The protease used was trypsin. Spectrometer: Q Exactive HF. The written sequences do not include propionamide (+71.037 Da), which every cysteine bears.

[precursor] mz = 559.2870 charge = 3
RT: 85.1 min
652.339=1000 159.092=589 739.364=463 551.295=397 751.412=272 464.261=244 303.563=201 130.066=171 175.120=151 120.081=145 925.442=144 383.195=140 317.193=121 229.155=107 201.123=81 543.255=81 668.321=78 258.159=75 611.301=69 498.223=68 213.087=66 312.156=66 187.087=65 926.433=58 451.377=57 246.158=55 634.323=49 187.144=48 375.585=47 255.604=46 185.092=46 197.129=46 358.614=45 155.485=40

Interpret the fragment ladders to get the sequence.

A neutral mass of 1674.839 Da follows from the precursor at m/z 559.2870 with charge 3+.

Series: y; read from: C-terminus; start: water plus a proton (19.018):
y1 175.120: +156.102 = R
y2 246.158: +71.038 = A
y3 317.193: +71.035 = A
y4 464.261: +147.068 = F
y5 551.295: +87.034 = S
y6 652.339: +101.044 = T
y7 751.412: +99.073 = V
Intact peptide (MH+) less the final y ion: 924.43 = an unread stretch

b-ion series, N-terminus onward, starting at 1.007 (a proton):
b2 213.087: +212.080 = a gap that fits D + P (order open)
b3 312.156: +99.069 = V
b4 383.195: +71.039 = A
b5 498.223: +115.028 = D
b6 611.301: +113.078 = L/I
b7 668.321: +57.020 = G
b8 739.364: +71.043 = A
b9 925.442: +186.078 = W

Reading, N- to C-terminus: [212.080]VADLGAWVTSFAAR (unresolved stretches are given as masses). Mass does not tell L from I, so L stands for either.

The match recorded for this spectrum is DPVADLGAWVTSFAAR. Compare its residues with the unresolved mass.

- DP: calculated 212.080, observed 212.080
Peptide mass: 1674.837 Da (calculated).

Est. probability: 0.99
Peaks accounted for:
m/z 652.339: y6
m/z 159.092: Imm-W
m/z 739.364: b8
m/z 551.295: y5
m/z 751.412: y7
m/z 464.261: y4
m/z 175.120: y1
m/z 120.081: Imm-F
m/z 925.442: b9
m/z 383.195: b4
m/z 317.193: y3
m/z 201.123: internal VT
m/z 668.321: b7
m/z 611.301: b6
m/z 498.223: b5
m/z 213.087: b2
m/z 312.156: b3
m/z 246.158: y2
m/z 634.323: y6-18
m/z 185.092: a2
m/z 197.129: internal PV